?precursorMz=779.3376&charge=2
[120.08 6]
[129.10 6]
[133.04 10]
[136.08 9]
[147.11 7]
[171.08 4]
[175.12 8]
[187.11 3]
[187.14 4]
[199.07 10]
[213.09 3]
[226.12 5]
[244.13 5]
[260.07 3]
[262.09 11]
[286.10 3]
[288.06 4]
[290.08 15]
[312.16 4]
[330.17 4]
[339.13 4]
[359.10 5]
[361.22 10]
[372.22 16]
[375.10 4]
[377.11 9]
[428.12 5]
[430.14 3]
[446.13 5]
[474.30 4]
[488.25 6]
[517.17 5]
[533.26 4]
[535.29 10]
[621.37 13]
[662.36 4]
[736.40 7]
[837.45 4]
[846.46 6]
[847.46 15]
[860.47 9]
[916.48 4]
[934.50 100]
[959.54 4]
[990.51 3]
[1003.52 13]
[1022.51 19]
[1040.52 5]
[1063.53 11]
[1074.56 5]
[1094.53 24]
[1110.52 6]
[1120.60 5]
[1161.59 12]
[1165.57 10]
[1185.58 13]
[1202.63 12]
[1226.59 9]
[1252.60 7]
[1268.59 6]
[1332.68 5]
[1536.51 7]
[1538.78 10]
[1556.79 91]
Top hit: none found
Precursor neutral mass: 1556.661 Da

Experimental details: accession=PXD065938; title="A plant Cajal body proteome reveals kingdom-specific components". Derived from Nicotiana benthamiana. Conditions of this sample: material: leaf nuclear fractions and isolated Cajal bodies; extract: fluorescence-activated sorted nuclei and particles, crosslink reversed; method: label-free, Orbitrap Exploris 480, top20 HCD; pooled peak list. Digestion of the proteins employed trypsin. Where isotope peaks gave a fragment's charge, it was converted to its singly charged m/z.